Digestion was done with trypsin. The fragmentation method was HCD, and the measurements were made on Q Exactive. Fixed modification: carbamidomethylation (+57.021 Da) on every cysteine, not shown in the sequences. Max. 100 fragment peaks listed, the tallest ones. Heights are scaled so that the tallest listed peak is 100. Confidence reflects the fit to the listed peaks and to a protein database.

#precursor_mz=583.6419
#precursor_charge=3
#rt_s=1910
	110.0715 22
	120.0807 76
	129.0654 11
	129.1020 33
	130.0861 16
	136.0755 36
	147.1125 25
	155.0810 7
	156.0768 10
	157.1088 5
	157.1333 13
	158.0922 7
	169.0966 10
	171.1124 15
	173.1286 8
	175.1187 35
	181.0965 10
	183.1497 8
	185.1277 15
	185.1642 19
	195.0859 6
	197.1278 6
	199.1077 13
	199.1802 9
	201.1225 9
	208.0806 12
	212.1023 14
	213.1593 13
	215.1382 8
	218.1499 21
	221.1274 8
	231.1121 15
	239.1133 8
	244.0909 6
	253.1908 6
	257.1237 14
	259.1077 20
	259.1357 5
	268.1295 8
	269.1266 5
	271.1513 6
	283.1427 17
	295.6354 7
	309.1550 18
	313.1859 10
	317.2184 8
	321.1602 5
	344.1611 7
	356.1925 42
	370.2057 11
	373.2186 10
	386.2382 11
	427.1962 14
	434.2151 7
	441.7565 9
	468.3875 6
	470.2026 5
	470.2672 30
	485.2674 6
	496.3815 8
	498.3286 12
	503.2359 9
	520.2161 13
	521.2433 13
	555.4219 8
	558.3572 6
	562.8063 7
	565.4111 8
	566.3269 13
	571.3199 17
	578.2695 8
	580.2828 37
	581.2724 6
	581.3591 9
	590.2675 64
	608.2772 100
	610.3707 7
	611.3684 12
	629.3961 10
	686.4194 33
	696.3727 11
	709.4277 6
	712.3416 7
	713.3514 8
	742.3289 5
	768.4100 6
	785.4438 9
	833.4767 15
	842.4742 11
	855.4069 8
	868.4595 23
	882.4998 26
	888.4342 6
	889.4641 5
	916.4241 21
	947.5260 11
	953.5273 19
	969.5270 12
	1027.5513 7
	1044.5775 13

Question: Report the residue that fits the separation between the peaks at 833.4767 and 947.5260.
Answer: The separation is 114.0493, consistent with asparagine (N) at residue mass 114.0429.

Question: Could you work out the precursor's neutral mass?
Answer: By the relation M = (m/z − 1.00728) × 3, M is 1747.904 Da.

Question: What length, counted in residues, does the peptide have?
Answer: It has 16 residues.

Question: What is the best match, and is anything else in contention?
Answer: RNYSSPPNFGAQLVAK
Confidence: 99%

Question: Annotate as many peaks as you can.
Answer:
m/z 120.0807: F immonium
m/z 129.1020: y1-18
m/z 130.0861: y1-17
m/z 136.0755: Y immonium
m/z 147.1125: y1
m/z 201.1225: y2-17
m/z 218.1499: y2
m/z 257.1237: internal-GAQ
m/z 271.1513: b2
m/z 295.6354: b5-18(2+)
m/z 309.1550: internal-PPN
m/z 313.1859: internal-AQL
m/z 317.2184: y3
m/z 344.1611: b6-18(2+)
m/z 370.2057: internal-GAQL
m/z 434.2151: b3
m/z 503.2359: b4-18
m/z 521.2433: b4
m/z 558.3572: y5
m/z 562.8063: y11-17(2+)
m/z 571.3199: y11(2+)
m/z 580.2828: a5
m/z 590.2675: b5-18
m/z 608.2772: b5
m/z 629.3961: y6
m/z 686.4194: y7
m/z 833.4767: y8
m/z 888.4342: a8
m/z 916.4241: b8
m/z 947.5260: y9
m/z 1027.5513: y10-17
m/z 1044.5775: y10

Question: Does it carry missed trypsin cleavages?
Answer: The number of missed sites is 1: after R1.

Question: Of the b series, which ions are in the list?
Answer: b2, b3, b4, b5 and b8.